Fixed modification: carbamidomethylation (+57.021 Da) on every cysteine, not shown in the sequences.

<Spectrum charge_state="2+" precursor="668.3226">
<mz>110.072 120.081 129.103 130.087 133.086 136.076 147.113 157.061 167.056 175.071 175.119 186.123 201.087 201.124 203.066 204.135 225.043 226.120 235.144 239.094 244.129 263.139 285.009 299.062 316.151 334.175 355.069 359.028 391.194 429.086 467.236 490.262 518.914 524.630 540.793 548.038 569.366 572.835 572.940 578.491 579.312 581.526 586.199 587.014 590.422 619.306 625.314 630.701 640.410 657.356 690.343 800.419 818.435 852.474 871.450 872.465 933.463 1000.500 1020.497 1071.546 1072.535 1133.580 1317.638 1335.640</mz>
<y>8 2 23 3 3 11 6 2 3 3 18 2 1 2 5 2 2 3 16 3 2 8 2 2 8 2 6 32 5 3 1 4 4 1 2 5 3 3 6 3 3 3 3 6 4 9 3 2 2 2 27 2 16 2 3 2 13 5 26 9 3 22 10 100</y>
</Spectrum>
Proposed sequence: SDLSDKAEVTDR (confident, 99%)
Mods: none
Intensity explained: 52%
Bond coverage: 9 of 11
Source protein: Intraflagellar transport protein 27 homolog (Tb927.3.5550, Q580S0)
Observed mass: 1334.631 Da
Order not fixed by the main ion series: S1-D2, T10-D11
Peak annotations:
175.071 → a2
175.119 → y1
203.066 → b2
316.151 → b3
391.194 → y3
467.236 → y8²⁺
490.262 → y4
619.306 → y5
690.343 → y6
800.419 → y7-H2O
818.435 → y7
933.463 → y8
1020.497 → y9
1133.580 → y10
1335.640 → precursor

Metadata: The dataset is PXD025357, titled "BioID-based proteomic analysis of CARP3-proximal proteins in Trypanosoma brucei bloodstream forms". This one is from Trypanosoma brucei. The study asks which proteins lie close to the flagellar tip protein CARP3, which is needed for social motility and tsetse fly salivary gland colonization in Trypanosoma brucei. Sample details: material: cells; time: bloodstream form. Cleaved with trypsin. Recorded on Q Exactive. Fragment m/z values are singly charged equivalents where a charge could be assigned, and as recorded otherwise.